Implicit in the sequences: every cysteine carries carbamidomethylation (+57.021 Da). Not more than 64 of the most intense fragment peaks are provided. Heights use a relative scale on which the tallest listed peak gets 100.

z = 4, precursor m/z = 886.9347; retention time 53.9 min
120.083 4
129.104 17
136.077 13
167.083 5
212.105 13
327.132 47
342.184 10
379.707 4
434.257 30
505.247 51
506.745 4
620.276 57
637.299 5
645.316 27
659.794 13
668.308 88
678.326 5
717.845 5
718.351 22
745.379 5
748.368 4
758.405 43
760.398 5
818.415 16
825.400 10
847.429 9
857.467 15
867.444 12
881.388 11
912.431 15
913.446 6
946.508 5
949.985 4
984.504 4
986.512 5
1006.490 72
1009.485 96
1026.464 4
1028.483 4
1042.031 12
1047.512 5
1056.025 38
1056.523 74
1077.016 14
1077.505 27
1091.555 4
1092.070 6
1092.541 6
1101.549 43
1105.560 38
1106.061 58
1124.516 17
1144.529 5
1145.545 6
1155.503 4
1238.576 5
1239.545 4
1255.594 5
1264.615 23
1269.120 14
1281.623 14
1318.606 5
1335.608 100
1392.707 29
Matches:
1) RMVSNGIVEDYKPPFYDVVPNDPSFEDMRK, probability 0.99
Precursor mass error: +8.3 ppm
Intensity explained: 85%
Cleavages seen: 19 of 29
Protein match: Activin receptor type-1 (ACVR1, Q04771)
Position in protein: 417-446
Species: Homo sapiens
Measured neutral mass: 3543.710 Da
Marked peaks:
434.257  y(3)
678.326  y(5)
825.400  y(6)
912.431  y(7)
1009.485  y(8)
505.247  y(8)²⁺
1124.516  y(9)
1238.576  y(10)
1335.608  y(11)
668.308  y(11)²⁺
717.845  y(12)²⁺
1028.483  y(17)²⁺
1077.016  y(18)²⁺
718.351  y(18)³⁺
645.316  b(6)
758.405  b(7)
379.707  b(7)²⁺
857.467  b(8)
986.512  b(9)
1101.549  b(10)
1264.615  b(11)
1392.707  b(12)
745.379  b(13)²⁺
867.444  b(15)²⁺
1006.490  b(17)²⁺
1056.025  b(18)²⁺
1105.560  b(19)²⁺
129.104  y(1)-H2O
659.794  y(11)-NH3²⁺
1047.512  b(18)-NH3²⁺
212.105  PN internal
327.132  PND internal
342.184  PPF internal
620.276  PPFYD internal
120.083  imm F
136.077  imm Y
1056.523  b(18)²⁺ M+1
1106.061  b(19)²⁺ M+1

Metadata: Source organism: Homo sapiens. Enzyme used for proteolysis: trypsin. Fragmentation was done with HCD.